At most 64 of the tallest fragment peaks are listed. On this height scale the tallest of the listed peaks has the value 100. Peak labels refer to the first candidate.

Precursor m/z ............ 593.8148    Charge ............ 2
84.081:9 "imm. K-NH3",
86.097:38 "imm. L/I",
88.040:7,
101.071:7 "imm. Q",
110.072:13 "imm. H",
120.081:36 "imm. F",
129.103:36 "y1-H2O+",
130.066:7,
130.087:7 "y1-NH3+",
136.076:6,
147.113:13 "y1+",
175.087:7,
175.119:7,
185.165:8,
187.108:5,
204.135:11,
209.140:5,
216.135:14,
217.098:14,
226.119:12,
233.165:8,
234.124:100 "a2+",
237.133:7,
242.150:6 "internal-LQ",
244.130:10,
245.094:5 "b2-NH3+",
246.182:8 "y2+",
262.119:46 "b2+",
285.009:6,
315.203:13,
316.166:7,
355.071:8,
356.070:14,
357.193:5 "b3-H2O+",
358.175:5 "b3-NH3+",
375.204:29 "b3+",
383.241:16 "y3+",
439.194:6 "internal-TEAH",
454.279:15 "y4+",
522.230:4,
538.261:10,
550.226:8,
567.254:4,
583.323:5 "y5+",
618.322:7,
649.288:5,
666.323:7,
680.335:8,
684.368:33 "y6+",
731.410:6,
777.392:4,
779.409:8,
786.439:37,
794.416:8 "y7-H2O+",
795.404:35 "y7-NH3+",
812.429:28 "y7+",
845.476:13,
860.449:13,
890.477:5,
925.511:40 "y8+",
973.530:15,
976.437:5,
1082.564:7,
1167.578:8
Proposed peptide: NFLQTEAHVK [99%]
Modifications: none
Error: +0.7 ppm
Matched intensity: 61%
Bond coverage: 8 of 9
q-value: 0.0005
Taxon: Sordaria macrospora
Observed mass: 1185.615 Da
Order not fixed by the main ion series: N1-F2

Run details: Source organism: Sordaria macrospora. The proteins were cleaved with trypsin. Analysis was carried out on Q Exactive HF. The peak lists were processed by MaxQuant, which moves fragments of known charge to their 1+ m/z.